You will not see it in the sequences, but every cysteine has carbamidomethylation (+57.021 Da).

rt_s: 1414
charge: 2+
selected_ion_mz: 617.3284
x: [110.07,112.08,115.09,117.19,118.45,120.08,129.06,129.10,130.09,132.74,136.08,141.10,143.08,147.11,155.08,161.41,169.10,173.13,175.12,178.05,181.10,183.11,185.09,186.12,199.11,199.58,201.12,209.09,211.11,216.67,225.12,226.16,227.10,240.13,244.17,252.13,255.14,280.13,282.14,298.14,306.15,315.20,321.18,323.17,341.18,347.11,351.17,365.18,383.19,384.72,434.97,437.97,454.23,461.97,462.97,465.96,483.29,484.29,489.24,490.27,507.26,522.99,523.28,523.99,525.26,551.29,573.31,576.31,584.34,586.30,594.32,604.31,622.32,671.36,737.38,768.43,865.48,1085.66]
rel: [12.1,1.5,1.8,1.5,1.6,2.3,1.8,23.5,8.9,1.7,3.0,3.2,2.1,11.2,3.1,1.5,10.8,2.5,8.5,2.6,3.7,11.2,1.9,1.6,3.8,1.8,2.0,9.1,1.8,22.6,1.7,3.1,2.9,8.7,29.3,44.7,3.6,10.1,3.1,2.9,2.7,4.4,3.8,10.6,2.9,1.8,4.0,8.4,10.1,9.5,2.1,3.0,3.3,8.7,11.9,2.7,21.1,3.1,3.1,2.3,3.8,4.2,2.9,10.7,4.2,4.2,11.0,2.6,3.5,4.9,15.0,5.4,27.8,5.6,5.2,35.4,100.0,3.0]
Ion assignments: 147.11 [y1 +K], 244.17 [y2 +P], 315.20 [y3 +A], 483.29 [y5 +PA], 584.34 [y6 +T], 768.43 [y8 +PS], 384.72 [y8++], 865.48 [y9 +P], 227.10 [b2 +EP], 298.14 [b3 +A], 129.10 [y1-H2O], 130.09 [y1-NH3], 226.16 [y2-H2O], 209.09 [b2-H2O], 280.13 [b3-H2O], 351.17 [b4-H2O], 199.11 [a2], 115.09 [AA-CO internal], 141.10 [PA-CO internal], 143.08 [AA internal], 169.10 [PA internal], 185.09 [PS internal], 240.13 [PAA internal], 282.14 [PPS internal], 341.18 [TPAA internal], 383.19 [PPST internal]
Plausible peptides:
- EPAAPPSTPAAPK [near certain, 99%]
Chemical formula: C55H88N14O18 | Theoretical neutral mass: 1232.6401 Da | Backbone bonds with an ion: 9 of 12 | Protein match: Reticulon-4 (Rtn4, Q99P72) | Protein positions: 149-161 | Species: Mus musculus

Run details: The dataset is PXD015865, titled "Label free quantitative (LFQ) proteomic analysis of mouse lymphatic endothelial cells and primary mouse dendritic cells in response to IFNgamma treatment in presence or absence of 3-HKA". This sample is of Mus musculus origin. Sample conditions: extract: total cell lysate, 1D gel bands. The proteins had been digested by trypsin. Note that the instrument was Q Exactive.